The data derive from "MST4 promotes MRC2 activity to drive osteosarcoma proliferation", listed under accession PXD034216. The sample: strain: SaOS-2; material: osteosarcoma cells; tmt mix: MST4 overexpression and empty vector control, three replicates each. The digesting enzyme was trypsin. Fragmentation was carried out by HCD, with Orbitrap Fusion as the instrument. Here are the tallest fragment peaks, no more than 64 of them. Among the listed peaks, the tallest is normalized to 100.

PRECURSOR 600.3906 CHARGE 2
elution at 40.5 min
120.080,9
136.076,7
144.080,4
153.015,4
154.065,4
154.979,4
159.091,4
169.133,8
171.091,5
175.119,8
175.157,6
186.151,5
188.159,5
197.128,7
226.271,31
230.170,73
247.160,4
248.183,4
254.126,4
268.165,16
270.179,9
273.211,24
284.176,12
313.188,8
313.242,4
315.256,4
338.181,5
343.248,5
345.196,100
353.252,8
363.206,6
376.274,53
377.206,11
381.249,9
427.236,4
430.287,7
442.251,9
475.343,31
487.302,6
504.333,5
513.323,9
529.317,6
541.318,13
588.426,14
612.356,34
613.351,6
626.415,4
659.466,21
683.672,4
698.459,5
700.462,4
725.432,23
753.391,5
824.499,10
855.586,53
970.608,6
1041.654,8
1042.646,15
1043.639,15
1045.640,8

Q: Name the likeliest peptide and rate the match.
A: {"(+229.16)-DPVAIVK(+229.16)": "99%"}

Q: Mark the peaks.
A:
mz,ion
376.274,y1
475.343,y2
588.426,y3
659.466,y4
855.586,y6
345.196,b1
442.251,b2
541.318,b3
612.356,b4
725.432,b5
824.499,b6
513.323,a3
169.133,int(PV-CO)
197.128,int(PV)
268.165,int(PVA)
381.249,int(PVAI)
230.170,tag ion